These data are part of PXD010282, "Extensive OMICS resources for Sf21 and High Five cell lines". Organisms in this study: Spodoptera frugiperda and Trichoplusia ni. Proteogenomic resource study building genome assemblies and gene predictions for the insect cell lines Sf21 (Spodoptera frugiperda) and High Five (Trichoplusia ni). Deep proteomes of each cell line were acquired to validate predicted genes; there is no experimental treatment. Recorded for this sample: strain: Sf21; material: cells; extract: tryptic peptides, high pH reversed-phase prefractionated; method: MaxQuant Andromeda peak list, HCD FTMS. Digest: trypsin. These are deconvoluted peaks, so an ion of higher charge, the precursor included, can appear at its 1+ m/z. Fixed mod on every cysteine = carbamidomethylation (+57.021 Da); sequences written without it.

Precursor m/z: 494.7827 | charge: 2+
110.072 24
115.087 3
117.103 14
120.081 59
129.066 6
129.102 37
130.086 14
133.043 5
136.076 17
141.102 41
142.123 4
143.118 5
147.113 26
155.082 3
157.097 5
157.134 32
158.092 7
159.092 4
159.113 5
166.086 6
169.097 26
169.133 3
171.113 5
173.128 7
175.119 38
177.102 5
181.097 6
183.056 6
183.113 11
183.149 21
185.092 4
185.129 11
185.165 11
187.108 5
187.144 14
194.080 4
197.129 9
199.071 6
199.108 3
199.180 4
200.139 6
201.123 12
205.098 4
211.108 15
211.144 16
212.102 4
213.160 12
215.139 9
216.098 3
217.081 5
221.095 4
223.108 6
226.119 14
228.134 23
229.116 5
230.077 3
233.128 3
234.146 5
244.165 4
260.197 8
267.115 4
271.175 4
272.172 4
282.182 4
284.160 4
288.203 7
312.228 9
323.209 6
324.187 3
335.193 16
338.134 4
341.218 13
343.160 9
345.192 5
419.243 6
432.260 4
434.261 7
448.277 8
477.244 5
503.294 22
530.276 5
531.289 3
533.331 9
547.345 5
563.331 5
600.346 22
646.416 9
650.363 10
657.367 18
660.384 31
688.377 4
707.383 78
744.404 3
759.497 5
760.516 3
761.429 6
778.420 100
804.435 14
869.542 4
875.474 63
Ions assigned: 175.119 y1 +R | 288.203 y2 +L | 503.294 y4 +SQ | 650.363 y5 +F | 707.383 y6 +G | 778.420 y7 +A | 875.474 y8 +P | 211.144 b2 +LP | 282.182 b3 +A | 158.092 y1-NH3 | 271.175 y2-NH3 | 345.192 y6-H2O++ | 183.149 a2 | 226.119 int. PAG | 120.081 Imm-F
Suggested sequence: LPAGFSQLR, near certain, 99%
Modifications: none | Molecular formula: C45H73N13O12 | Cleavages seen: 7 of 8 | Neutral mass: 987.551 Da